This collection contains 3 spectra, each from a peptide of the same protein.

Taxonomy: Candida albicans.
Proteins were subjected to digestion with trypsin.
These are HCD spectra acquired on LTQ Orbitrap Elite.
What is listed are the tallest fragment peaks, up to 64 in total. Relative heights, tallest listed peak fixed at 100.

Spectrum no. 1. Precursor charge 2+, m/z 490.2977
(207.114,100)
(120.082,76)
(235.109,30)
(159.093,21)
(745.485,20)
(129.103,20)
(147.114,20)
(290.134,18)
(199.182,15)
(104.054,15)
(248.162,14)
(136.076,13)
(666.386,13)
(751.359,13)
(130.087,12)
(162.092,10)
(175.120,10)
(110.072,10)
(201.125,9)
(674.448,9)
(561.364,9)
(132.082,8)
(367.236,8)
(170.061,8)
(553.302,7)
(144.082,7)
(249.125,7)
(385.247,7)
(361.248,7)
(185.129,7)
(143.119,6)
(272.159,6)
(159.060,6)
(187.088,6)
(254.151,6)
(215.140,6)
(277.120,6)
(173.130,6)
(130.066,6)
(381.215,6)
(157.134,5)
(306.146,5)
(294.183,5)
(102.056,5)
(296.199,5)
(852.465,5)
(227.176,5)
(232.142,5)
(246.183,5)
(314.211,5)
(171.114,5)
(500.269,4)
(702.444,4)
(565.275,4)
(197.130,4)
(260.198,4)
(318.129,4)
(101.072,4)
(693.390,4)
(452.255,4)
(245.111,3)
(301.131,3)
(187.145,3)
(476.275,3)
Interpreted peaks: 147.114 (y1) | 248.162 (y2) | 361.248 (y3) | 561.364 (y5) | 674.448 (y6) | 745.485 (y7) | 235.109 (b2) | 306.146 (b3) | 129.103 (y1-H2O) | 130.087 (y1-NH3) | 207.114 (a2) | 157.134 (AL-CO internal) | 173.130 (LS-CO internal) | 185.129 (AL internal) | 187.145 (IT-CO internal) | 197.130 (IT-H2O internal) | 199.182 (LI-CO internal) | 201.125 (LS internal) | 215.140 (IT internal) | 227.176 (LI internal) | 296.199 (LSL-H2O internal) | 314.211 (LSL internal) | 385.247 (ALSL internal) | 120.082 (immonium F)
Candidates, best first:
  SFALSLITK [99%]

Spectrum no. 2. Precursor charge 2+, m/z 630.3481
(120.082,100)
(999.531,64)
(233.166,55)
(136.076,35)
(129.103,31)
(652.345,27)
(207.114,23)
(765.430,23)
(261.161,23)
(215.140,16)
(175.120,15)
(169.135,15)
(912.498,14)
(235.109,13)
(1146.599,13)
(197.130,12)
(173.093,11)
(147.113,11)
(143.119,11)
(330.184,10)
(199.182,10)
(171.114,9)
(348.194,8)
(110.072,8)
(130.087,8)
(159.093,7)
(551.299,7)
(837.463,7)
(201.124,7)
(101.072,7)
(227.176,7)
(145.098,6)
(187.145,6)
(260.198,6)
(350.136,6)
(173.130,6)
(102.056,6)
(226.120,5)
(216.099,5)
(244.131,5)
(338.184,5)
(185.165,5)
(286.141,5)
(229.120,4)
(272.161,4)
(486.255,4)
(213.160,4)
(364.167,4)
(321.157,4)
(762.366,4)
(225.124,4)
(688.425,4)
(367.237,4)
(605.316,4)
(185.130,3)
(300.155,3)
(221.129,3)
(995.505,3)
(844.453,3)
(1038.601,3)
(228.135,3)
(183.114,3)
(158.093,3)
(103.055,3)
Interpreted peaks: 175.120 (y1) | 338.184 (y2) | 551.299 (y4) | 652.345 (y5) | 765.430 (y6) | 912.498 (y7) | 999.531 (y8) | 1146.599 (y9) | 261.161 (b2) | 348.194 (b3) | 158.093 (y1-NH3) | 321.157 (y2-NH3) | 330.184 (b3-H2O) | 233.166 (a2) | 187.145 (LT-CO internal) | 197.130 (LT-H2O internal) | 207.114 (FS-CO internal) | 215.140 (LT internal) | 216.099 (TN internal) | 235.109 (FS internal) | 120.082 (immonium F) | 136.076 (immonium Y)
Candidates, best first:
  IFSFLTNVYR [99%]

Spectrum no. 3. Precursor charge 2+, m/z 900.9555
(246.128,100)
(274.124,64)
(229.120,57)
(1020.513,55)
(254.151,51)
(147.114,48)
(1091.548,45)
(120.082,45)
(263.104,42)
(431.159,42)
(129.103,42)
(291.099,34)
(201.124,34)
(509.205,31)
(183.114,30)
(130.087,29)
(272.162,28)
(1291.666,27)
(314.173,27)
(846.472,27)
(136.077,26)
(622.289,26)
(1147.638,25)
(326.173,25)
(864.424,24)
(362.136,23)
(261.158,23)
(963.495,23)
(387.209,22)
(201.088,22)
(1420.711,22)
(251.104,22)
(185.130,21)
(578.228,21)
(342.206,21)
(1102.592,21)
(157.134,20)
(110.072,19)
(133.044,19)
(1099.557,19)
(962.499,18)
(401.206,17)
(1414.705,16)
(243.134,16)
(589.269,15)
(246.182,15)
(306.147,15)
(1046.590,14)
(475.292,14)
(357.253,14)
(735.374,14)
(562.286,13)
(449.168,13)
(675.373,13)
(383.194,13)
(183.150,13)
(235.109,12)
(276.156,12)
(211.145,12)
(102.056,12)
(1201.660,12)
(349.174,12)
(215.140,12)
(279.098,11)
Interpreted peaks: 147.114 (y1) | 276.156 (y2) | 562.286 (y5) | 675.373 (y6) | 962.499 (y8) | 1099.557 (y9) | 1414.705 (y12) | 274.124 (b2) | 387.209 (b3) | 589.269 (b5) | 129.103 (y1-H2O) | 130.087 (y1-NH3) | 133.044 (a1) | 246.128 (a2) | 102.056 (immonium E) | 110.072 (immonium H)
Candidates, best first:
  C(+57.02)LLSDIHTWLANTEK [99%]

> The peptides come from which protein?
Meiotic sister chromatid recombination protein 1 (CAALFM_CR09140CA, A0A1D8PTW2).

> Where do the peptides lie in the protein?
CLLSDIHTWLANTEK (279-293), SFALSLITK (526-534), IFSFLTNVYR (659-668).

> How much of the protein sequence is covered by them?
34/788 residues (4%).